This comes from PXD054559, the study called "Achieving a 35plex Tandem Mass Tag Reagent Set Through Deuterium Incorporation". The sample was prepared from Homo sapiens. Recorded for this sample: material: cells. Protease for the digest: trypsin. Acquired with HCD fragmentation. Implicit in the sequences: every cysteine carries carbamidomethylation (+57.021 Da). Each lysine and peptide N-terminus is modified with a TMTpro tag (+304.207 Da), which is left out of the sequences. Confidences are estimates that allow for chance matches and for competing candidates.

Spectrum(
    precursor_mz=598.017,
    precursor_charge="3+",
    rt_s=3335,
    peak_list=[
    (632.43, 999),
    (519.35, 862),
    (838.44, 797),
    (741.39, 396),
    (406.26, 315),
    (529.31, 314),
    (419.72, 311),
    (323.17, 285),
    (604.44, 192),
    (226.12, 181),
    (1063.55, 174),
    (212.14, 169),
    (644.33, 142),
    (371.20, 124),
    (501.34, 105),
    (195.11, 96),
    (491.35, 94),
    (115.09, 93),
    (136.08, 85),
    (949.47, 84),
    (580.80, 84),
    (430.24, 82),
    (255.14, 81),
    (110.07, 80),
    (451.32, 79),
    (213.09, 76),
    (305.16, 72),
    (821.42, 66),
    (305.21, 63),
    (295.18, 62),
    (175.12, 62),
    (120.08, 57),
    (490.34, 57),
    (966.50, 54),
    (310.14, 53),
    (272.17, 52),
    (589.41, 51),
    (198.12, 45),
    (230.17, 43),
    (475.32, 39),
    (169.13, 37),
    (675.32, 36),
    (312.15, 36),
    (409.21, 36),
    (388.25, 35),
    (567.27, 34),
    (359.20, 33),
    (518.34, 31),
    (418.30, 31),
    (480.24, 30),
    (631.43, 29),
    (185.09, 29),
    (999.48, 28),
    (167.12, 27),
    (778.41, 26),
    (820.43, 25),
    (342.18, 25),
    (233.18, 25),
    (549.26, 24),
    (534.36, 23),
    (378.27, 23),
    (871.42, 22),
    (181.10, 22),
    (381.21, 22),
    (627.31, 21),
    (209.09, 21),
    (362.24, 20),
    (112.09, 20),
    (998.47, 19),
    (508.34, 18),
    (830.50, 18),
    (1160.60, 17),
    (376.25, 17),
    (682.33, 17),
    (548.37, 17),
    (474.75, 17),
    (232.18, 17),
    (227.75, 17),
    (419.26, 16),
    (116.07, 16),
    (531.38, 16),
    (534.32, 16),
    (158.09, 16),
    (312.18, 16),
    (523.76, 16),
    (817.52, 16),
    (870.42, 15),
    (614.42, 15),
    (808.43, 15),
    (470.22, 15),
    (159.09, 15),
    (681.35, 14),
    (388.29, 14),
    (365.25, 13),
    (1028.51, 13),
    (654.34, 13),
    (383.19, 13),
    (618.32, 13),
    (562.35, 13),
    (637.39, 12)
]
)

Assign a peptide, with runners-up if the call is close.
TLIPPQPPDVASPR, probability 0.99

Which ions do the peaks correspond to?
imm(R-NH3) 112.09, y1-NH3 158.09, int. PP-CO 167.12, y1 175.12, int. SP 185.09, int. PP 195.11, int. PQ-CO 198.12, int. PD 213.09, int. PQ 226.12, y2-NH3 255.14, y2 272.17, whole tag 305.21, int. PPD 310.14, int. PDV 312.15, int. PPQ 323.17, y3-NH3 342.18, y3 359.20, y7^2 371.20, a1 378.27, int. PDVA 383.19, b1 406.26, int. PPDV 409.21, y8^2 419.72, y4 430.24, int. PDVAS 470.22, y9-H2O^2 474.75, int. PPDVA 480.24, a2 491.35, b2-H2O 501.34, b2 519.35, y10-NH3^2 523.76, y5 529.31, int. PPDVAS 567.27, y11^2 580.80, a3 604.44, b3-H2O 614.42, y6-NH3 627.31, b3 632.43, y6 644.33, y7 741.39, y8-H2O 820.43, y8-NH3 821.42, y8 838.44, y9-NH3 949.47, y9 966.50, y10 1063.55, y11 1160.60

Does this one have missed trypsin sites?
No.

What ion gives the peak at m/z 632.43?
Assignment for m/z 632.43: b3, i.e. the first 3 residues (TLI), charge 1+.

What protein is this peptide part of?
Isoform 2 of Histone deacetylase complex subunit SAP130 (SAP130, Q9H0E3-2), residues 215 to 228.